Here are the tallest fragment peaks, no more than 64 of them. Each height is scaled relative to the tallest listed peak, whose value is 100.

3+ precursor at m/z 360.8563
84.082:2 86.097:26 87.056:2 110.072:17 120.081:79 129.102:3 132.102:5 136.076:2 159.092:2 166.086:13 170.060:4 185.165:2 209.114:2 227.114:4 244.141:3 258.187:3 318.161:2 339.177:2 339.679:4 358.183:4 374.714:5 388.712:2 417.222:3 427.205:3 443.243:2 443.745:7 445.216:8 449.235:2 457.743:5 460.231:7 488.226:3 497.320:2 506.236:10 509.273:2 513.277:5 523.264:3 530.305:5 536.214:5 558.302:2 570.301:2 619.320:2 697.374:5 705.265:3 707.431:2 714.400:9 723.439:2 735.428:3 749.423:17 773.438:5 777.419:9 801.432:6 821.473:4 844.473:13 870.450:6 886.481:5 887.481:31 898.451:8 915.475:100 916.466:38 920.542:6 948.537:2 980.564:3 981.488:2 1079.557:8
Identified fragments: 166.086 is y1, 523.264 is y4, 244.141 is b2, 358.183 is b3, 445.216 is b4, 558.302 is b5, 714.400 is b6, 801.432 is b7, 915.475 is b8, 506.236 is y4-NH3, 619.320 is y5-NH3, 227.114 is b2-NH3, 427.205 is b4-H2O, 697.374 is b6-NH3, 898.451 is b8-NH3, 449.235 is b8-H2O++, 417.222 is a4, 530.305 is a5, 773.438 is a7, 887.481 is a8, 86.097 is immonium L/I, 87.056 is immonium N, 120.081 is immonium F
Candidate peptides:
1. SRNSLRSNF | near certain, 99%
Molecular formula: C44H73N17O15 | Precursor mass error: -0.1 ppm | Bond coverage: 7 of 8 | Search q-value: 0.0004 | Species: Homo sapiens | Observed mass: 1079.547 Da | Residues whose order the peaks leave open: S1-R2

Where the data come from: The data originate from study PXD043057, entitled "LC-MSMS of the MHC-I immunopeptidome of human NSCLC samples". Species: Homo sapiens. Recorded for this sample: material: lung tumor tissue; clinical group: non-small cell lung carcinoma; extract: MHC class I immunoprecipitation (W6/32), eluted peptides. These peptides were analyzed without prior protease digestion. Spectra were acquired on orbitrap.